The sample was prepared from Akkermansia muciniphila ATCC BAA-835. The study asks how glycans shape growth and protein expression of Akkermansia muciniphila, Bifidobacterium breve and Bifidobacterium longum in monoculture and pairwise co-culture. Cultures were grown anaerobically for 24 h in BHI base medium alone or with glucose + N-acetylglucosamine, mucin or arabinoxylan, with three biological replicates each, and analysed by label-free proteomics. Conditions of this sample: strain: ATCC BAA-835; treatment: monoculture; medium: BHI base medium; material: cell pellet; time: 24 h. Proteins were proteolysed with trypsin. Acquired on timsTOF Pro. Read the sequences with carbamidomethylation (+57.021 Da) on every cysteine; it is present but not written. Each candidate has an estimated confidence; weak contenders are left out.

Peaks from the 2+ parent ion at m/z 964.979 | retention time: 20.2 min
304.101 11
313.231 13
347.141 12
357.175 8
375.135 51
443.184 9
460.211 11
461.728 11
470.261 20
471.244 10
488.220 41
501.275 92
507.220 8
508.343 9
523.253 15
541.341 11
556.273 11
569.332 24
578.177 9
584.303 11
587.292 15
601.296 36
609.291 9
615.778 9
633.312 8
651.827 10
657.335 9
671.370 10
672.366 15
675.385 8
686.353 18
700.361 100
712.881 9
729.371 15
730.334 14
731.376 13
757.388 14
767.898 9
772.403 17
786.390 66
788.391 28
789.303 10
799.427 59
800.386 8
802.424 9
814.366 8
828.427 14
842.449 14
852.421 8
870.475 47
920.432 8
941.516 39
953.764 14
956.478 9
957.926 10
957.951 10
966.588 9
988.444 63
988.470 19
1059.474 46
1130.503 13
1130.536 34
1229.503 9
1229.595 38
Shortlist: {"MDGAILVVAASDGPMPQTR": "99%"}
Mods: none | Formula: C81H137N23O27S2 | Calculated monoisotopic mass: 1927.9496 Da | Explained intensity: 58% | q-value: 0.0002 | Protein: Elongation factor Tu (tuf, B2UQY9) | Species: Akkermansia muciniphila | Observed mass: 1927.943 Da | Order taken from the database: M1-G3, S11-D12, P14-M15, P16-R19
Ion assignments:
- 501.275: y(4)
- 729.371: y(6)
- 786.390: y(7)
- 988.444: y(9)
- 1059.474: y(10)
- 1130.536: y(11)
- 1229.595: y(12)
- 304.101: b(3)
- 375.135: b(4)
- 488.220: b(5)
- 601.296: b(6)
- 700.361: b(7)
- 799.427: b(8)
- 870.475: b(9)
- 941.516: b(10)
- 347.141: a(4)
- 956.478: parent-NH3^2
- 357.175: internal DGAI